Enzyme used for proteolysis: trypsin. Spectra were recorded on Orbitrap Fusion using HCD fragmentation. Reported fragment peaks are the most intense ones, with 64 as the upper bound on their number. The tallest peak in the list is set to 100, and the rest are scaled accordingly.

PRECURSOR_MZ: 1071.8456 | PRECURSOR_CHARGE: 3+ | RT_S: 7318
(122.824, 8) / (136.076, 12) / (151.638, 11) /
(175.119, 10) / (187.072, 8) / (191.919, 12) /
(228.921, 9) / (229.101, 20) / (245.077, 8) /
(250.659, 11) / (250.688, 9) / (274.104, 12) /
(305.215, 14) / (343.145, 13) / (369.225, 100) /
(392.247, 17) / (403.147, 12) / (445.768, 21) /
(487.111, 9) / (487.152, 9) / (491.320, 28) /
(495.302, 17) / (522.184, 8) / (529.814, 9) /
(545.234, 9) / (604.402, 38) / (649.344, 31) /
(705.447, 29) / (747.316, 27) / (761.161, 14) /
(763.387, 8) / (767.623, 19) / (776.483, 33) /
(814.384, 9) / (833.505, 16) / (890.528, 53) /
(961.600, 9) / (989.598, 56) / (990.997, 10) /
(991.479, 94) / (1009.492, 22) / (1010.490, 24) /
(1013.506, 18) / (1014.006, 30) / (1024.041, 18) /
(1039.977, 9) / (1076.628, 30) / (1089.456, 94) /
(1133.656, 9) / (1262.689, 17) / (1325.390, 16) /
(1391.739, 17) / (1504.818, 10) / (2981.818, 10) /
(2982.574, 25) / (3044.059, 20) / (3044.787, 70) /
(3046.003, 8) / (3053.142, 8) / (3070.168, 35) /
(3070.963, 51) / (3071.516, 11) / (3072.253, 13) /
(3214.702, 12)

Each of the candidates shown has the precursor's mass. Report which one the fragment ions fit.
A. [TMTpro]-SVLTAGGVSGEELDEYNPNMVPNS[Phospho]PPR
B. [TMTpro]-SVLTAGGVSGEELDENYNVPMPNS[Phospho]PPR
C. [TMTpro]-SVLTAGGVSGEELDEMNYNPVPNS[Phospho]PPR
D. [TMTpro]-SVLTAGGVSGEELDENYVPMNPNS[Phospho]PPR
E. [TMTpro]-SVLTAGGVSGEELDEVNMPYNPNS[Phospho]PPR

Answer: D, [TMTpro]-SVLTAGGVSGEELDENYVPMNPNS[Phospho]PPR.

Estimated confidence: 99%
Fragment matches:
mz,ion
369.23,y3
1089.46,y9
991.48,y9-H3PO4
989.60,b8
890.53,b7
604.40,b3
776.48,b5
649.34,y6-H3PO4
1076.63,b9
705.45,b4
491.32,b2
747.32,y6
229.10,internal-PM
1391.74,b12
1262.69,b11
392.25,b1
833.51,b6
305.22,whole tag
343.15,internal-PMN
403.15,internal-SGEE
136.08,immonium Y
274.10,internal-SGE
175.12,y1
1504.82,b13
1133.66,b10
545.23,y9^2+
961.60,a8
522.18,internal-DENY
187.07,internal-GE
245.08,internal-DE
763.39,y7-H3PO4